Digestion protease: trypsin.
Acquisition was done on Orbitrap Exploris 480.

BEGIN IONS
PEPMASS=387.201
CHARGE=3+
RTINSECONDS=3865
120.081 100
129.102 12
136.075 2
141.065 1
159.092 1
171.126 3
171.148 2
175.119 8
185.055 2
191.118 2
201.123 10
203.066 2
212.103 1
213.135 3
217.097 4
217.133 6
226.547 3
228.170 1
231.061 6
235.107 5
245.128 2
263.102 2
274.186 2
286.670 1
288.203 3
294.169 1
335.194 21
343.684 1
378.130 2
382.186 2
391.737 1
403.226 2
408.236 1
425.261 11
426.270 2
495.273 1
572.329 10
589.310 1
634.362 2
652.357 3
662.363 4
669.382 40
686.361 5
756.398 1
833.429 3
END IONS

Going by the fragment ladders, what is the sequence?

In neutral form, the 3+ precursor at m/z 387.201 has a mass of 1158.581 Da.

We read the y series from the C-terminus, starting from water plus a proton (19.018):
y1 175.119: +156.101 = R
y2 288.203: +113.084 = L/I
y3 425.261: +137.058 = H
y4 572.329: +147.068 = F
y5 669.382: +97.053 = P
Remaining mass between the last y ion and MH+: 490.21 = a gap (residues unknown)

b series, N-terminal end first, starting from the mass of a proton (1.007):
b2 263.102: +262.095 = a gap consistent with D + F, or M + M
b3 378.130: +115.028 = D

From b 378.130, y 669.382 and the neutral mass: 113.08 = L/I

Result: (262.095 Da)DLPFHLR, incomplete where a mass is shown. L = Leu or Ile.

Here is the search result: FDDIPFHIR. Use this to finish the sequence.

FD weighs 262.095, for the gap of 262.095.
Peptide mass: 1158.582 Da (calculated).

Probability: 0.99
Matched peaks: y1 at 175.119; y2 at 288.203; y3 at 425.261; y3^2 at 213.135; y4 at 572.329; y4^2 at 286.670; y5 at 669.382; y5^2 at 335.194; y6^2 at 391.737; b2 at 263.102; b3 at 378.130; y3-NH3 at 408.236; y5-NH3 at 652.357; a2 at 235.107; int. DD-CO at 203.066; int. PF-CO at 217.133; int. DD at 231.061; int. PF at 245.128; int. PFH at 382.186; int. IPFH at 495.273; imm(F) at 120.081